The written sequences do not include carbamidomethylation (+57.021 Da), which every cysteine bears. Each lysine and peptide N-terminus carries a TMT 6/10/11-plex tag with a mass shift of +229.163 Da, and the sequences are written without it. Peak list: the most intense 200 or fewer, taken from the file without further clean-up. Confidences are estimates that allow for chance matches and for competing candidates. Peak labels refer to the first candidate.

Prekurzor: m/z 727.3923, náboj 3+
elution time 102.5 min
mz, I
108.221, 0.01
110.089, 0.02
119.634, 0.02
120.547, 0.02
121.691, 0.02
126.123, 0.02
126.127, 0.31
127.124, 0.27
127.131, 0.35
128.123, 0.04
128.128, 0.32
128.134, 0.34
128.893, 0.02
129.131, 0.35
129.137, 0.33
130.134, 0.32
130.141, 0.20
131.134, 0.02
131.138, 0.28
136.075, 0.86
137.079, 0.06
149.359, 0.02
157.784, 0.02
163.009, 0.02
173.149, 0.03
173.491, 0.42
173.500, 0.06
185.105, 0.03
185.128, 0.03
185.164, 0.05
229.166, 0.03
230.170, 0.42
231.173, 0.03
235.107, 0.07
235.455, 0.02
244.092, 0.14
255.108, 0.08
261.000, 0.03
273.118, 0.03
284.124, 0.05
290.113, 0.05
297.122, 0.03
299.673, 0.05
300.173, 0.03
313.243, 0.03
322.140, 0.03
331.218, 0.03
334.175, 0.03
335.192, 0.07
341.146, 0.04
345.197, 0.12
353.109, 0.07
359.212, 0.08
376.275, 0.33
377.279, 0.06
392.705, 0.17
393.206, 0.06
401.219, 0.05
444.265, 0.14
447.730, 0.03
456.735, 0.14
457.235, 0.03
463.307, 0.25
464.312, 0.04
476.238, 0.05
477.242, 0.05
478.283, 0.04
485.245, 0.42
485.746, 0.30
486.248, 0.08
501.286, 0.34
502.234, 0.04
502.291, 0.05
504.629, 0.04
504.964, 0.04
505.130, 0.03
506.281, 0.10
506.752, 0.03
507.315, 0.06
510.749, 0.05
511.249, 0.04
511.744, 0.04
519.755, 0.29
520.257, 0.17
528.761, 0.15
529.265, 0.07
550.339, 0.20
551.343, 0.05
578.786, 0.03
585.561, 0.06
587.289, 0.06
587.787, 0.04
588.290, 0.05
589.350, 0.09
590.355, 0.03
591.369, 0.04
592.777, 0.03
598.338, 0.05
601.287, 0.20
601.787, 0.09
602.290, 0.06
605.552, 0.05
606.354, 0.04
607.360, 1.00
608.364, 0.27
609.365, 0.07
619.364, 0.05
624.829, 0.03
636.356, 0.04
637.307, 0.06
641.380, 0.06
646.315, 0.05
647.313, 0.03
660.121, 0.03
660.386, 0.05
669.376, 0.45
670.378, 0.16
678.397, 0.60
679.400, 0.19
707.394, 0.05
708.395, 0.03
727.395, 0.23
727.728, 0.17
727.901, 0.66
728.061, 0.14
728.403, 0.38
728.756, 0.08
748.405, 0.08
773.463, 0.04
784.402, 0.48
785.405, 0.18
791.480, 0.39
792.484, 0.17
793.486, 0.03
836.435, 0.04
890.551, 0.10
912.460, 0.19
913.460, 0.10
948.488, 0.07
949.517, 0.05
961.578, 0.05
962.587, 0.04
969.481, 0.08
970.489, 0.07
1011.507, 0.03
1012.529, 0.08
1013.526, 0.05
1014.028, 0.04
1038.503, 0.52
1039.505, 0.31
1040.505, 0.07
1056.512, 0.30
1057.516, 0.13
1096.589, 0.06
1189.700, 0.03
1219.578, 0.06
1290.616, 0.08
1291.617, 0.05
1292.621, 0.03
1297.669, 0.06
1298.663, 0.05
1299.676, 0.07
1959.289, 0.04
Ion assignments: y1 +K (376.275); y2 +S (463.307); y3 +S (550.339); y4 +G (607.360); y5 +A (678.397); y6 +I (791.480); y7 +V (890.551); y8 +A (961.578); b1 +D (345.197); b2 +V (444.265); b3 +G (501.286); b4 +P (598.338); b5 +A (669.376); b6 +D (784.402); b7 +Q (912.460); b8 +G (969.481); b9 +S (1056.512); b10 +Y (1219.578); b11 +A (1290.616); y4-H2O (589.350); y5-H2O (660.386); y6-H2O (773.463); b9-H2O (1038.503); a5 (641.380); p+++ (727.395); internal IA (185.128); internal YA (235.107); internal DQ (244.092); internal QGS-H2O (255.108); internal QGS (273.118); internal PAD (284.124); internal SYA (322.140); internal YAV (334.175); internal GPAD (341.146); immonium Y (136.075); intact tag (230.170); reporter (126.123); reporter (126.127); reporter (127.124); reporter (127.131); reporter (128.123); reporter (128.128); reporter (128.134); reporter (129.131); reporter (129.137); reporter (130.134); reporter (130.141); reporter (131.134); reporter (131.138); immonium Y isotope (137.079); intact tag isotope (231.173); y1 isotope (377.279); y2 isotope (464.312); b3 isotope (502.291); y3 isotope (551.343); y4-H2O isotope (590.355); y4 isotope (608.364); y4 2nd isotope (609.365); b5 isotope (670.378); y5 isotope (679.400); p+++ isotope (727.728); p+++ 2nd isotope (728.061); b6 isotope (785.405); y6 isotope (792.484); y6 2nd isotope (793.486); b7 isotope (913.460); y8 isotope (962.587); b8 isotope (970.489); b9-H2O isotope (1039.505); b9-H2O 2nd isotope (1040.505); b9 isotope (1057.516); b11 isotope (1291.617); b11 2nd isotope (1292.621)
Suggested sequence: DVGPADQGSYAVIAGSSK (confidence 0.99)
Formula: C89[13C]8H156N22[15N]2O32 | Bond coverage: 17 of 17 | Neutral mass: 2179.155 Da | Residues whose order the peaks leave open: none
Looks chimeric with: EFIEAEMK/2 at m/z 727.90, with b2 (506.281); y2 (507.315); b3 (619.364); y3 (636.356); y4 (707.394); b4 (748.405); y5 (836.435); b6 (948.488); y6 (949.517); y7 (1096.589)

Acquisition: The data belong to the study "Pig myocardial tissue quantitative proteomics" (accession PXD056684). Sample species: Sus scrofa domesticus. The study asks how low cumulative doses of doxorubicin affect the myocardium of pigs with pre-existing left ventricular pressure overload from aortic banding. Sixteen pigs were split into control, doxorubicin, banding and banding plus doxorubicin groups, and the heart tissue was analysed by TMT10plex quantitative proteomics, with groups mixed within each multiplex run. Recorded for this sample: strain: Large White; material: myocardial tissue. Proteolysis: trypsin. Fragmentation by HCD; spectra measured on Orbitrap Fusion.